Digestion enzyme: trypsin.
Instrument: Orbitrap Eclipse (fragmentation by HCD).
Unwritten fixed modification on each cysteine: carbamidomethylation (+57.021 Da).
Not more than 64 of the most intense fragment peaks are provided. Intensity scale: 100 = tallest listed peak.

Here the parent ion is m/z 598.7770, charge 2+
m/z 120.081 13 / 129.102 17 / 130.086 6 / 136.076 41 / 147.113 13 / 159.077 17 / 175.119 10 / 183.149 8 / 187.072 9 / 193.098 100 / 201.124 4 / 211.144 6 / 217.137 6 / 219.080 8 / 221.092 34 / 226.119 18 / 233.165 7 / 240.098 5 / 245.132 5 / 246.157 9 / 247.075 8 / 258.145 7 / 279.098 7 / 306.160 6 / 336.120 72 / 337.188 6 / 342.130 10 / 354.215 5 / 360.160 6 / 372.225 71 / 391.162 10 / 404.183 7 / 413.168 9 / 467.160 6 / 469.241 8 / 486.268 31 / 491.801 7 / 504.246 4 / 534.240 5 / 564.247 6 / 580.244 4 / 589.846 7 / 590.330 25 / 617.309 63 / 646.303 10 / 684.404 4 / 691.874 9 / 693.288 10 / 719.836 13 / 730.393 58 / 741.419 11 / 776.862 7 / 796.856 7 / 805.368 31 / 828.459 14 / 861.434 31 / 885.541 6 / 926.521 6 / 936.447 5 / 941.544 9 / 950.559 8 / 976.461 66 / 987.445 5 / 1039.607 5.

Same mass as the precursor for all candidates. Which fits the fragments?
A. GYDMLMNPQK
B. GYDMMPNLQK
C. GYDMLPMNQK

Candidate A.

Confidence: 0.99
What each peak is: 129.102 y1-H2O; 130.086 y1-NH3; 136.076 immonium Y; 147.113 y1; 193.098 a2; 217.137 int. ML-CO; 219.080 int. DM-CO; 221.092 b2; 226.119 int. PQ; 245.132 int. ML; 247.075 int. DM; 258.145 y2-NH3; 279.098 int. YD; 336.120 b3; 354.215 y3-H2O; 360.160 int. DML; 372.225 y3; 467.160 b4; 469.241 y4-NH3; 486.268 y4; 580.244 b5; 617.309 y5; 730.393 y6; 861.434 y7; 976.461 y8